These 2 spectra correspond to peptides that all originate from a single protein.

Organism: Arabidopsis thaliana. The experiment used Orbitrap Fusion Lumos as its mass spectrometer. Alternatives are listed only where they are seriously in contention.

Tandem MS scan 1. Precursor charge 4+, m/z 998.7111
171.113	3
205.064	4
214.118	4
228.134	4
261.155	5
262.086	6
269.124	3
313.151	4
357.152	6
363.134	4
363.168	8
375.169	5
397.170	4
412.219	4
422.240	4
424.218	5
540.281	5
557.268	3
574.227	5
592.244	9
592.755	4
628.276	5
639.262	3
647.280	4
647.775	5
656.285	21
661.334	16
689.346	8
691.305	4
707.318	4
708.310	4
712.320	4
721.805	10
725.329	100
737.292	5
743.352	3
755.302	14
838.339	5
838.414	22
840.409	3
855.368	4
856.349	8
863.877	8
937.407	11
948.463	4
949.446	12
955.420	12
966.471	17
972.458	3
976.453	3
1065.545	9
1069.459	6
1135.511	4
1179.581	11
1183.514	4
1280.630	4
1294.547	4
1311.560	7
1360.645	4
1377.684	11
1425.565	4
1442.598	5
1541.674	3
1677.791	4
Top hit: M(+15.99)GGTTQYTVNNQMVNATLM(+15.99)NIADNPTNVQLPGM(+15.99)YNK
P(correct): 98%
Peak identities:
171.113	3 (unassigned)
205.064	4 (b2)
214.118	4 (VN internal)
228.134	4 (NI internal)
261.155	5 (y2)
262.086	6 (b3)
269.124	3 (unassigned)
313.151	4 (NPT internal)
357.152	6 (NNQ internal)
363.134	4 (b4)
363.168	8 (y6^2)
375.169	5 (LM(+15.99)N internal)
397.170	4 (unassigned)
412.219	4 (PTNV internal)
422.240	4 (unassigned)
424.218	5 (y3)
540.281	5 (PTNVQ internal)
557.268	3 (unassigned)
574.227	5 (b6-H2O)
592.244	9 (b6)
592.755	4 (unassigned)
628.276	5 (y5)
639.262	3 (unassigned)
647.280	4 (unassigned)
647.775	5 (unassigned)
656.285	21 (unassigned)
661.334	16 (y6-CH4SO)
689.346	8 (y12^2)
691.305	4 (b7-CH4SO)
707.318	4 (unassigned)
708.310	4 (unassigned)
712.320	4 (unassigned)
721.805	10 (unassigned)
725.329	100 (y6)
737.292	5 (b7-H2O)
743.352	3 (unassigned)
755.302	14 (b7)
838.339	5 (b8-H2O)
838.414	22 (y7)
840.409	3 (unassigned)
855.368	4 (unassigned)
856.349	8 (b8)
863.877	8 (unassigned)
937.407	11 (b9-H2O)
948.463	4 (unassigned)
949.446	12 (y8-NH3)
955.420	12 (b9)
966.471	17 (y8)
972.458	3 (unassigned)
976.453	3 (unassigned)
1065.545	9 (y9)
1069.459	6 (b10)
1135.511	4 (unassigned)
1179.581	11 (y10)
1183.514	4 (b11)
1280.630	4 (y11)
1294.547	4 (b12-NH3)
1311.560	7 (b12)
1360.645	4 (y12-NH3)
1377.684	11 (y12)
1425.565	4 (b13-NH3)
1442.598	5 (b13)
1541.674	3 (b14)
1677.791	4 (y15)

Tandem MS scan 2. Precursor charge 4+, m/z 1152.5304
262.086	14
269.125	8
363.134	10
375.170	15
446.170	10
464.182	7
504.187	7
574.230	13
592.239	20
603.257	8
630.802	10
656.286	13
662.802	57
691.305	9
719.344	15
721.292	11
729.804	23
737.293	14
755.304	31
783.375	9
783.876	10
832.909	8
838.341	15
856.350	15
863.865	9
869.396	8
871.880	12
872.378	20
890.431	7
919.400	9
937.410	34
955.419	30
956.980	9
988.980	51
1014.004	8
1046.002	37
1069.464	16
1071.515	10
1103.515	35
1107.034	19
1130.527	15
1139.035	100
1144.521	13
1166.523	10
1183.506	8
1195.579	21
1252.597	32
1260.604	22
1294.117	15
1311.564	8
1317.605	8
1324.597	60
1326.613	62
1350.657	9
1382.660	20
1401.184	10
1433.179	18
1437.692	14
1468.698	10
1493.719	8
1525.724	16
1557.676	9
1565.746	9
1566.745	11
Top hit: M(+15.99)GGTTQYTVNNQM(+15.99)VNATLM(+15.99)NIADNPTNVQLPGM(+15.99)YNKEENAR
P(correct): 99%
Peak identities:
262.086	14 (b3)
269.125	8 (unassigned)
363.134	10 (b4)
375.170	15 (QM(+15.99)V internal)
446.170	10 (b5-H2O)
464.182	7 (b5)
504.187	7 (NNQM(+15.99) internal)
574.230	13 (b6-H2O)
592.239	20 (b6)
603.257	8 (unassigned)
630.802	10 (y11-CH4SO^2)
656.286	13 (unassigned)
662.802	57 (y11^2)
691.305	9 (b7-CH4SO)
719.344	15 (y12^2)
721.292	11 (unassigned)
729.804	23 (unassigned)
737.293	14 (b7-H2O)
755.304	31 (b7)
783.375	9 (y13^2)
783.876	10 (y13^2+i)
832.909	8 (y14^2)
838.341	15 (b8-H2O)
856.350	15 (b8)
863.865	9 (unassigned)
869.396	8 (unassigned)
871.880	12 (unassigned)
872.378	20 (unassigned)
890.431	7 (unassigned)
919.400	9 (unassigned)
937.410	34 (b9-H2O)
955.419	30 (b9)
956.980	9 (y17-CH4SO^2)
988.980	51 (y17^2)
1014.004	8 (y18-CH4SO^2)
1046.002	37 (y18^2)
1069.464	16 (b10)
1071.515	10 (y19-CH4SO^2)
1103.515	35 (y19^2)
1107.034	19 (y20-CH4SO^2)
1130.527	15 (y20-NH3^2)
1139.035	100 (y20^2)
1144.521	13 (unassigned)
1166.523	10 (unassigned)
1183.506	8 (b11)
1195.579	21 (y21^2)
1252.597	32 (y22^2)
1260.604	22 (y11-CH4SO)
1294.117	15 (unassigned)
1311.564	8 (b12)
1317.605	8 (y23-NH3^2)
1324.597	60 (y11)
1326.613	62 (unassigned)
1350.657	9 (y24-CH4SO^2)
1382.660	20 (y24^2)
1401.184	10 (y25-CH4SO^2)
1433.179	18 (y25^2)
1437.692	14 (y12)
1468.698	10 (y26^2)
1493.719	8 (y27-CH4SO^2)
1525.724	16 (y27^2)
1557.676	9 (b14)
1565.746	9 (y13)
1566.745	11 (y28-NH3^2)

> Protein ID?
Ribulose bisphosphate carboxylase/oxygenase activase, chloroplastic (RCA, P10896).

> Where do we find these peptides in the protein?
MGGTTQYTVNNQMVNATLMNIADNPTNVQLPGMYNK (237-272), MGGTTQYTVNNQMVNATLMNIADNPTNVQLPGMYNKEENAR (237-277).

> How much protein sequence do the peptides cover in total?
41 of 474 amino acid residues (9%).